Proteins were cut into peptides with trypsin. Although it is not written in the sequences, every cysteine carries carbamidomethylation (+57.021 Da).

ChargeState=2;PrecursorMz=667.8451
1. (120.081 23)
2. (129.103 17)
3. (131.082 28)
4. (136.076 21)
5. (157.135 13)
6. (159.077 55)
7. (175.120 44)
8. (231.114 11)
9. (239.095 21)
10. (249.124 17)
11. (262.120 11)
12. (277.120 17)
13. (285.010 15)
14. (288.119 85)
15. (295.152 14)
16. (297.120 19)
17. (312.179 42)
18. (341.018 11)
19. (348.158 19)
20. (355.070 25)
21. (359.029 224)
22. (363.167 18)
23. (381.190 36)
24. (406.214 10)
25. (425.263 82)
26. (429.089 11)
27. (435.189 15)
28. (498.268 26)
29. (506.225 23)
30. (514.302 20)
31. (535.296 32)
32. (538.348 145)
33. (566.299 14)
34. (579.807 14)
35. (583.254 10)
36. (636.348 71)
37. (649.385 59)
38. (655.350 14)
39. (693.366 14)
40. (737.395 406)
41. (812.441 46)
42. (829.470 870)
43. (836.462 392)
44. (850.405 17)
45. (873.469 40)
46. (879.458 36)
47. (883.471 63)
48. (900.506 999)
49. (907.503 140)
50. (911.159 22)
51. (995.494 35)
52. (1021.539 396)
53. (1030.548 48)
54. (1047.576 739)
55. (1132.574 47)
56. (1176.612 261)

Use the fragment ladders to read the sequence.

Neutral mass 1333.676 Da (precursor m/z 667.8451, 2+).

Stepping through the y ions from the C-terminus, beginning from water plus a proton (19.018):
y1 175.120: +156.102 = R
y2 312.179: +137.059 = H
y3 425.263: +113.084 = L/I
y4 538.348: +113.085 = L/I
y6 829.470: +291.122 = a gap consistent with Q + Y
y7 900.506: +71.036 = A
y8 1047.576: +147.070 = F
y9 1176.612: +129.036 = E
The gap from the last y ion to the whole peptide (MH+) is 158.07, which corresponds to a gap consistent with A + S, or G + T

b-ion ladder, read starting at the N-terminus, from a single proton (1.007):
b2 159.077: +158.070 = a gap consistent with A + S, or G + T
b3 288.119: +129.042 = E
b4 435.189: +147.070 = F
b5 506.225: +71.036 = A

These singly charged ions give only part of the sequence: [158.070]EFA[291.122]LLHR. Any L could be I.

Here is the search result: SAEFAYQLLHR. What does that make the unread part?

158.070 = SA (calculated 158.069)
291.122 = YQ (calculated 291.122)
Total: 1333.678 Da calculated, 1333.676 Da from the precursor.

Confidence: almost certain
Marked peaks:
120.081 → imm. F
131.082 → a_2
136.076 → imm. Y
159.077 → b_2
175.120 → y_1
249.124 → internal EF-CO
277.120 → internal EF
288.119 → b_3
295.152 → y_2-NH3
312.179 → y_2
348.158 → internal AEF
363.167 → internal AYQ
425.263 → y_3
435.189 → b_4
506.225 → b_5
538.348 → y_4
579.807 → y_9-H2O^2+
649.385 → y_5-NH3
812.441 → y_6-NH3
829.470 → y_6
900.506 → y_7
1030.548 → y_8-NH3
1047.576 → y_8
1176.612 → y_9